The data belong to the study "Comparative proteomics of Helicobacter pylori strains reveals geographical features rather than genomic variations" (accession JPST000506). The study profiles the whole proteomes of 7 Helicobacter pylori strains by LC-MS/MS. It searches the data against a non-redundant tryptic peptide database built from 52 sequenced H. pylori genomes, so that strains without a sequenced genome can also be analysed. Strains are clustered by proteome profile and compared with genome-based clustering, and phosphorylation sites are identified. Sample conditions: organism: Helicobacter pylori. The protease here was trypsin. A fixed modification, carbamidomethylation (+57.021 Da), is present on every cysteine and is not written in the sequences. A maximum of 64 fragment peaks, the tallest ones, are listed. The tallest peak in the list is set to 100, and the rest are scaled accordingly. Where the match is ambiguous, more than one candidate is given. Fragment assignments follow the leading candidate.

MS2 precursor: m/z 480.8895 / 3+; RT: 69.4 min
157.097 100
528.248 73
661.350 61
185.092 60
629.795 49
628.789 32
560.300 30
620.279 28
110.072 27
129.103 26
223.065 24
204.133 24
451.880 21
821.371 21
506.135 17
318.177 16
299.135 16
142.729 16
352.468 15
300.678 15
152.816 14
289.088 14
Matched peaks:
  661.350 y6
  528.248 y9++
  628.789 y11++
  451.880 y12+++
  185.092 b2
  299.135 b3
  620.279 b6
  129.103 y1-H2O
  157.097 a2
  110.072 Imm-H
Hits: {"SPNSPHCAIENSK": "good, 90%"}
Mods: only the fixed ones | Precursor error: +0.2 ppm | Bond coverage: 6 of 12 | Source protein: GMP synthase [glutamine-hydrolyzing] (guaA, A0A2T6V9R7) | Residues: 144-156 | Protein's organism: Helicobacter pylori | Precursor neutral mass: 1439.647 Da | Residues whose order the peaks leave open: P5-H6, A8-K13